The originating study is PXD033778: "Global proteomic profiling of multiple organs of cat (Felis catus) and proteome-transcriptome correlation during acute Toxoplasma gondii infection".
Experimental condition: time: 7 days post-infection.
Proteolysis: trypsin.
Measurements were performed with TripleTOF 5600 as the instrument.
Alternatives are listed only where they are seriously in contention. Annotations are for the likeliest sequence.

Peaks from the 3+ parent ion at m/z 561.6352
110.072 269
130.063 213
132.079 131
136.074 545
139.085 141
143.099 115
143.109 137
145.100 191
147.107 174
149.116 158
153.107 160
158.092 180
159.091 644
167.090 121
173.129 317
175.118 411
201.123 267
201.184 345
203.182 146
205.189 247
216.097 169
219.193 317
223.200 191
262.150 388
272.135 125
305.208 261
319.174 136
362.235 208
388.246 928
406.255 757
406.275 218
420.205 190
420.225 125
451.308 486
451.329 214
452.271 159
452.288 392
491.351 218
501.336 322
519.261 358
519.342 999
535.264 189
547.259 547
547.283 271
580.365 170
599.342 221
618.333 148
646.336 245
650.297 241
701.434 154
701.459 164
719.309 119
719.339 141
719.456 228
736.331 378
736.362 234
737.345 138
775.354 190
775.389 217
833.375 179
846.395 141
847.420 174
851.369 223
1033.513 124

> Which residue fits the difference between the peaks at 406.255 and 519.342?
The spacing of 113.087 matches leucine or isoleucine (L/I), whose residue mass is 113.084.

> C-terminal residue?
R, arginine.

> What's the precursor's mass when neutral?
Mass (neutral) 1681.884 Da, computed as (m/z − 1.00728) × 3.

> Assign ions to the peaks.
y1 175.118
y3 420.205
y6 736.331
y7 851.369
b1 406.255
b2 519.342
b4 719.456
y1-NH3 158.092
y2-NH3 272.135
y6-NH3 719.309
b2-H2O 501.336
b4-H2O 701.459
a2 491.351
tag ion 305.208

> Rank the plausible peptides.
#1 [iTRAQ8plex]-TIISLDTSQMNR (very strong)

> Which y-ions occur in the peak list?
y1, y3, y6 and y7.

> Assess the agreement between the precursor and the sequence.
Calculated m/z: 561.6398; error: -8.2 ppm.

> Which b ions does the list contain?
b1, b2 and b4.

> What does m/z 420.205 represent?
The peak at m/z 420.205 is y3: the last 3 residues (MNR), charge 1+.